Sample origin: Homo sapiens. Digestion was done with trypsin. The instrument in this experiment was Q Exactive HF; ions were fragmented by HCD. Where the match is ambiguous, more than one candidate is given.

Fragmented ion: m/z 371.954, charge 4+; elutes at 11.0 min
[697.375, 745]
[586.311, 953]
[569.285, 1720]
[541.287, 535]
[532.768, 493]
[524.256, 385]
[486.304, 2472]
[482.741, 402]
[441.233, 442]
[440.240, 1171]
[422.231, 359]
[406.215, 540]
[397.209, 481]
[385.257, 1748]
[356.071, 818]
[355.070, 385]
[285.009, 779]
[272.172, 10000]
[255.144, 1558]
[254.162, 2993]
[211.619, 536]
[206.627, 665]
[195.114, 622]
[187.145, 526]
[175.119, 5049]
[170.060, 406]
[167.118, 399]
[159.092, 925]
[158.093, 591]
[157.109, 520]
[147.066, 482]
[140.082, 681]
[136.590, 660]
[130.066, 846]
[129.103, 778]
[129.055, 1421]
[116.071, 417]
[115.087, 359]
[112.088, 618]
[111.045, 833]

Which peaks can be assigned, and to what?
[(272.172, "y2+"), (175.119, "y1+"), (254.162, "b2+"), (486.304, "y4+"), (385.257, "y3+"), (569.285, "b4+"), (255.144, "y2-NH3+"), (440.240, "b3+"), (159.092, "imm. W"), (697.375, "b5+"), (136.590, "y2++"), (112.088, "imm. R-NH3"), (158.093, "y1-NH3+"), (406.215, "b6++"), (211.619, "b3-H2O++"), (541.287, "a4+"), (157.109, "y1-H2O+"), (397.209, "b6-H2O++"), (422.231, "b3-H2O+")]

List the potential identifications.
RPWEKNSTTLPR [almost certain, 99%]

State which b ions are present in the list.
b2, b3, b4, b5 and b6.

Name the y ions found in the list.
y1, y2, y3 and y4.

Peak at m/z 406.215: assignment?
The peak at m/z 406.215 belongs to b6++, i.e. the first 6 residues (RPWEKN), charge 2+.

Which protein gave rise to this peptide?
Vasodilator-stimulated phosphoprotein (VASP, P50552), residues 308 to 319.